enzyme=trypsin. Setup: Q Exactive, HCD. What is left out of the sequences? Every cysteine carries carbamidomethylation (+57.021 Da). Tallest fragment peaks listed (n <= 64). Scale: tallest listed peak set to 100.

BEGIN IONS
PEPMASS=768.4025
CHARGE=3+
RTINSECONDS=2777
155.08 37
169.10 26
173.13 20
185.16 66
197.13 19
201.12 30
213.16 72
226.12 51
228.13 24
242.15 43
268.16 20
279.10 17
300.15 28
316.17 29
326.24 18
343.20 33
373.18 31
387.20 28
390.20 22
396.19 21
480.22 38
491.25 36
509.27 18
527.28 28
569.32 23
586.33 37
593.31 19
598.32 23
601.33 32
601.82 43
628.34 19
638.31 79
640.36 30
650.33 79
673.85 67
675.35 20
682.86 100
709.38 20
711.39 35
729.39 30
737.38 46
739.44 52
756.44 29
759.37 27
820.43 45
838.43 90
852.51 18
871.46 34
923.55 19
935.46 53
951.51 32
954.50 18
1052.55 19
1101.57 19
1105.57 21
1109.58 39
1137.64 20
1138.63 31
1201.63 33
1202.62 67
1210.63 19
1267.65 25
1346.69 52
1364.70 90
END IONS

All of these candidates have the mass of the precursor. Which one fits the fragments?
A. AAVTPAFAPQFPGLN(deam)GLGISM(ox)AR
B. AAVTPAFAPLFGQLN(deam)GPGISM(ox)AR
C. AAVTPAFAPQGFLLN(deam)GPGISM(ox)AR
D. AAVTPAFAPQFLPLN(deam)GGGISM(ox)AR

The peptide is AAVTPAFAPQFPGLN(deam)GLGISM(ox)AR (A).

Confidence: 0.99
Fragment annotation: 228.13 internal GLG | 242.15 b3 | 268.16 internal PGL | 316.17 internal PAF | 343.20 b4 | 373.18 internal PQF | 387.20 internal PAFA | 480.22 y4 | 586.33 y6-64 | 593.31 y5 | 601.82 y12(2+) | 650.33 y6 | 675.35 y13(2+) | 711.39 b8-18 | 729.39 b8 | 756.44 y8-64 | 820.43 y8 | 871.46 y9-64 | 935.46 y9 | 954.50 b10 | 1101.57 b11 | 1105.57 y11 | 1202.62 y12